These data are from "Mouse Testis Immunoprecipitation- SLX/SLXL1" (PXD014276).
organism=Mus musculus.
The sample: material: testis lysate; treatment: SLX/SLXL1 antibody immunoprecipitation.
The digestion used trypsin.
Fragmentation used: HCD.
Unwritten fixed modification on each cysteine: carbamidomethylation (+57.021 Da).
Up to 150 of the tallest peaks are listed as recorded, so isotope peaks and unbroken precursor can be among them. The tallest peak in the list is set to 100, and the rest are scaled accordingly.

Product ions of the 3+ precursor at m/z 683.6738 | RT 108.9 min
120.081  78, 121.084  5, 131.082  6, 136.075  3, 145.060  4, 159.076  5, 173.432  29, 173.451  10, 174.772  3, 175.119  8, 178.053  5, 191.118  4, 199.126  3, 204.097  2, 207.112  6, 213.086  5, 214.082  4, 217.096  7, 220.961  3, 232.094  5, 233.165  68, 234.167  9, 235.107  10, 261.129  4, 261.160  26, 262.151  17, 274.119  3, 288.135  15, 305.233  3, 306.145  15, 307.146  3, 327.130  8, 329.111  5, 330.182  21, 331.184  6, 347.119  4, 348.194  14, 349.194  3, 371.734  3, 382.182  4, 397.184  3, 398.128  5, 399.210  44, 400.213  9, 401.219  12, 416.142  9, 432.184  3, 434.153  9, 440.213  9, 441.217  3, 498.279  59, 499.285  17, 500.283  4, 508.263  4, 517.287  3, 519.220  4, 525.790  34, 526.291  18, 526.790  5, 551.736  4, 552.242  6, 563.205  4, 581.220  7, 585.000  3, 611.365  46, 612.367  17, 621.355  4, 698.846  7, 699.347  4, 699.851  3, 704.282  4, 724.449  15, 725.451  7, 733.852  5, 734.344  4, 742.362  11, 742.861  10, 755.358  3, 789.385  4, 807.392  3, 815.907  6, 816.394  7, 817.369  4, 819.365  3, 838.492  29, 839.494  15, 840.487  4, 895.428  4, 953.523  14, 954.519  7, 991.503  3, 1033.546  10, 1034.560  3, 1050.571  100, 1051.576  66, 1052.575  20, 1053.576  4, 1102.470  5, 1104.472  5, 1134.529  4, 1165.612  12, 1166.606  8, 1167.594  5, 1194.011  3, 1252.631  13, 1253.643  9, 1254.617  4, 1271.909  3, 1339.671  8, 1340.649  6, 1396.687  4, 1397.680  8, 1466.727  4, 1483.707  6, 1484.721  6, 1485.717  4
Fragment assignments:
120.081 → imm(F)
121.084 → imm(F)+i
131.082 → internal SA-CO
145.060 → internal SG
159.076 → internal SA
175.119 → y1
207.112 → internal FS-CO
213.086 → internal DP
214.082 → internal SGS-H2O
217.096 → internal FS-H2O
232.094 → internal SGS
233.165 → a2
234.167 → a2+i
235.107 → internal FS
261.160 → b2
262.151 → y2
288.135 → internal FSA-H2O
306.145 → internal FSA
307.146 → internal FSA+i
327.130 → internal PDN
330.182 → b3-H2O
331.184 → b3-H2O+i
347.119 → internal GSSD
348.194 → b3
349.194 → b3+i
382.182 → y3-NH3
399.210 → y3
400.213 → y3+i
401.219 → b4-H2O
440.213 → internal PDNL
441.217 → internal PDNL+i
498.279 → y4
499.285 → y4+i
525.790 → y9(2+)
526.291 → y9(2+)+i
526.790 → y9(2+)+2i
611.365 → y5
612.367 → y5+i
698.846 → y13(2+)
699.347 → y13(2+)+i
699.851 → y13(2+)+2i
724.449 → y6
725.451 → y6+i
733.852 → y14-NH3(2+)
742.362 → y14(2+)
742.861 → y14(2+)+i
807.392 → y15-NH3(2+)
815.907 → y15(2+)
838.492 → y7
839.494 → y7+i
953.523 → y8
954.519 → y8+i
1033.546 → y9-NH3
1050.571 → y9
1051.576 → y9+i
1052.575 → y9+2i
1053.576 → y9+3i
1165.612 → y10
1166.606 → y10+i
1252.631 → y11
1253.643 → y11+i
1339.671 → y12
1396.687 → y13
1483.707 → y14
1484.721 → y14+i
1485.717 → y14+2i
Hits:
* LFSAFSGSSDPDNLIVHSR, 99%
Modified residues: none | Calculated mass: 2047.9963 Da | Backbone bonds with an ion: 17 of 18 | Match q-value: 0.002 | Organism: Mus musculus | Precursor neutral mass: 2048.000 Da